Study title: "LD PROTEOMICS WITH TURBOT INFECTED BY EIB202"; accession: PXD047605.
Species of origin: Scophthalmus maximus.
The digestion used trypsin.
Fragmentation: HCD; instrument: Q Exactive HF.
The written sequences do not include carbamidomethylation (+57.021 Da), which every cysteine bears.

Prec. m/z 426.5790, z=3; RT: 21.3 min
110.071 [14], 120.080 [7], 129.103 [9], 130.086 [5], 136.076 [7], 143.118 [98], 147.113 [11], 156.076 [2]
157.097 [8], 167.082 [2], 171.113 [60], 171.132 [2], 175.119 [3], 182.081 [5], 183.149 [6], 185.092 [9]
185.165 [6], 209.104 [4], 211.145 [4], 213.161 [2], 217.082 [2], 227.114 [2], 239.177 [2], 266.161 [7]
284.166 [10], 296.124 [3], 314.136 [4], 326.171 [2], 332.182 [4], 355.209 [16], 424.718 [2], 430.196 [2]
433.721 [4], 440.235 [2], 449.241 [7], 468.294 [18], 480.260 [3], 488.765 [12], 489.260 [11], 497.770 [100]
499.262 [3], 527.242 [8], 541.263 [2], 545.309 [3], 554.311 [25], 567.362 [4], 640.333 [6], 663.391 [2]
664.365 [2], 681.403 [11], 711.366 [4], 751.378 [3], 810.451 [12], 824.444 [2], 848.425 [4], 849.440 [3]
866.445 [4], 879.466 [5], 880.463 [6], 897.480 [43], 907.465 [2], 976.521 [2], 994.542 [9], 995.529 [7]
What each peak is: {"y(1)": 147.113, "y(3)": 355.209, "y(4)": 468.294, "y(5)": 567.362, "y(6)": 681.403, "y(8)": 897.480, "y(8)++": 449.241, "y(9)++": 497.770, "y(9)+++": 332.182, "y(10)++": 554.311, "b(2)": 171.113, "b(7)": 711.366, "y(1)-H2O": 129.103, "y(1)-NH3": 130.086, "y(2)-H2O": 266.161, "y(8)-H2O": 879.466, "y(8)-H2O++": 440.235, "y(9)-H2O": 976.521, "y(9)-H2O++": 488.765, "y(9)-NH3++": 489.260, "y(10)-H2O++": 545.309, "a(2)": 143.118, "int PS-CO": 157.097, "int PS-H2O": 167.082, "int LP-CO": 183.149, "int PS": 185.092, "int VL-CO": 185.165, "int AH": 209.104, "int LP": 211.145, "int VL": 213.161, "int SE": 217.082, "int PSE-H2O": 296.124, "int PSE": 314.136, "int SENV": 430.196, "int PSENV": 527.242, "int PSENVI": 640.333, "Imm-H": 110.071}
Call: AVLPSENVIAHK
Match confidence: high, 99%
Other contenders: -
Molecular formula: C57H96N16O17; Monoisotopic mass: 1276.7139 Da; Precursor error: +1.0 ppm; Share of listed intensity explained: 83%; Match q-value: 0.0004; Observed mass: 1276.715 Da; Peptide ends: one end was not made by the enzyme; Residues the ladder does not order: A1-V2, S5-E6, A10-H11